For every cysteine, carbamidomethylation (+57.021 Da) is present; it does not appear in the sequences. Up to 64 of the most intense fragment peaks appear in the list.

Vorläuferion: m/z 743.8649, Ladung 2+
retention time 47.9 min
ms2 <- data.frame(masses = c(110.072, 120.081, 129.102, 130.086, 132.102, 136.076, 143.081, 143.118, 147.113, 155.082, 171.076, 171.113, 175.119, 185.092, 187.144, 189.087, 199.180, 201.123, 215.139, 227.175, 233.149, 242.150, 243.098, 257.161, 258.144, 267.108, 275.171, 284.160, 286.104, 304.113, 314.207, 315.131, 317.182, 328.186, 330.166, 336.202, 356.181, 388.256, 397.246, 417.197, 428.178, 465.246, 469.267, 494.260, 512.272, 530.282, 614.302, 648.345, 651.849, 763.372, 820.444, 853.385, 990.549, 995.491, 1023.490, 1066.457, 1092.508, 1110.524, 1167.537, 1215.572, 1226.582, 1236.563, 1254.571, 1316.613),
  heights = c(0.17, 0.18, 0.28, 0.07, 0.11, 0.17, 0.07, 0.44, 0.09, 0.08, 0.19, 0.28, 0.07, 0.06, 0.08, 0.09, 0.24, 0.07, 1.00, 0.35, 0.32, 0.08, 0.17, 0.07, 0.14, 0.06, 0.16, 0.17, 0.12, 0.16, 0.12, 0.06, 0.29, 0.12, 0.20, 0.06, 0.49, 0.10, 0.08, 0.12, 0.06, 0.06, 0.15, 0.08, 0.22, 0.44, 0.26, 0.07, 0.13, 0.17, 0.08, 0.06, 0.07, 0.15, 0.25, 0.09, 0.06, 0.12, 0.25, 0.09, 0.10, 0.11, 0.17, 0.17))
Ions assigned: 132.102 y1; 136.076 immonium Y; 143.118 a2; 171.113 b2; 215.139 y2-18; 233.149 y2; 258.144 VTG internal; 648.345 b6; 763.372 b7; 995.491 y9; 1023.490 b9; 1092.508 b10-18; 1110.524 b10; 1167.537 b11; 1215.572 y11; 1226.582 a12; 1236.563 b12-18; 1254.571 b12; 1316.613 y12
First choice: AVTGYRDPYSGSTI [firm]
Elemental formula: C65H99N17O23 | Precursor error: +3.5 ppm | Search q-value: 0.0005 | Organism: Homo sapiens | Measured neutral mass: 1485.715 Da | Termini: one end was not made by the enzyme | Order not fixed by the main ion series: A1-V2, G4-Y5, P8-Y9

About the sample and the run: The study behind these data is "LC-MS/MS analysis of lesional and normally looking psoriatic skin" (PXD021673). The sample was obtained from Homo sapiens. Punch biopsies homogenised in liquid nitrogen, SDC lysis with TCEP/chloroacetamide, trypsin digestion, SDB-RPS StageTip cleanup; nano-LC on C18 column (55 min gradient), Q Exactive Plus DDA with HCD, label-free MaxQuant quantification. Recorded for this sample: material: healthy skin; clinical group: healthy volunteer. enzyme=trypsin. The fragments were produced by HCD.